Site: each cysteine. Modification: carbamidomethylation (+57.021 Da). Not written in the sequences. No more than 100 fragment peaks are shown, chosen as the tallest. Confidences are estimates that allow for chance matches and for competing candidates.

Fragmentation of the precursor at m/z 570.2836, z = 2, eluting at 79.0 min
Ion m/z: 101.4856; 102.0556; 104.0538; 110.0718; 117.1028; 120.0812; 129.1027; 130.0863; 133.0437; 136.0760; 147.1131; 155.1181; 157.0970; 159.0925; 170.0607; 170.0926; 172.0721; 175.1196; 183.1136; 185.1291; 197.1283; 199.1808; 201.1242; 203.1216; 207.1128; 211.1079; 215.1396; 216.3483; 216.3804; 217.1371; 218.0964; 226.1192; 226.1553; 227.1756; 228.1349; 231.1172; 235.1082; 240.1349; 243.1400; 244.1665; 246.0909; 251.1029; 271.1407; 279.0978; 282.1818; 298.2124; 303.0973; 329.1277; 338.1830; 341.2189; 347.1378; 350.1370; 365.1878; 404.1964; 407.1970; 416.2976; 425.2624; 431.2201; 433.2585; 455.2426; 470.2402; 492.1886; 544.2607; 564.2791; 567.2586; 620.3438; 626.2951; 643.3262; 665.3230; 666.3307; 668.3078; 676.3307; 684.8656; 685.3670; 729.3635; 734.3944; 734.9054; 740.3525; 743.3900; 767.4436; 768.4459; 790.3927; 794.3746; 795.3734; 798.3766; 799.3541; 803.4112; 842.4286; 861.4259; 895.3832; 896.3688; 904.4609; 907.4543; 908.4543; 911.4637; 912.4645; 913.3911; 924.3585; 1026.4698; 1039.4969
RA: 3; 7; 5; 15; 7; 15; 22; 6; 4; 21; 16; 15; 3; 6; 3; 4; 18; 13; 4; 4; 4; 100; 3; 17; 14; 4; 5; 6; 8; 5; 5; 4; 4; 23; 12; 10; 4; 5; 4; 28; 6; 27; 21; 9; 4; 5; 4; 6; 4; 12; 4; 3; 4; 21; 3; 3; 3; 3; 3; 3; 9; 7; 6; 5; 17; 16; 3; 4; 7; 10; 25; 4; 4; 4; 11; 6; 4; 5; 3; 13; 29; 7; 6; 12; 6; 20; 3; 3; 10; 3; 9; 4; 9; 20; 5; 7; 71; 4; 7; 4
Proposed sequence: LINMTYCPK
P(correct): 99%
Modified residues: only the fixed ones
Calculated mass: 1138.5515 Da
Cleavages seen: 8 of 8
Protein: MAP kinase-activating death domain protein (MADD, Q8WXG6)
Residues: 1483-1491
Neutral mass: 1138.553 Da
Order not shown by the fragments: none
Assignments:
y1 +K: 147.1131
y2 +P: 244.1665
y3 +C: 404.1964
y4 +Y: 567.2586
y5 +T: 668.3078
y6 +M: 799.3541
y7 +N: 913.3911
y8 +I: 1026.4698
b2 +LI: 227.1756
b3 +N: 341.2189
y1-H2O: 129.1027
y1-NH3: 130.0863
y2-H2O: 226.1553
y7-H2O: 895.3832
y7-NH3: 896.3688
a2: 199.1808
int. NMT-H2O: 329.1277
int. NMT: 347.1378
Imm-M: 104.0538
Imm-C(cam): 133.0437
Imm-Y: 136.0760

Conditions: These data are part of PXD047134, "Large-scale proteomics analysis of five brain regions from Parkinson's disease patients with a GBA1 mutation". The sample under study is from Homo sapiens. Experimental condition: material: brain tissue; clinical group: idiopathic Parkinson's disease. Proteolysis was carried out with trypsin. How were the spectra acquired? On Q Exactive HF, using HCD.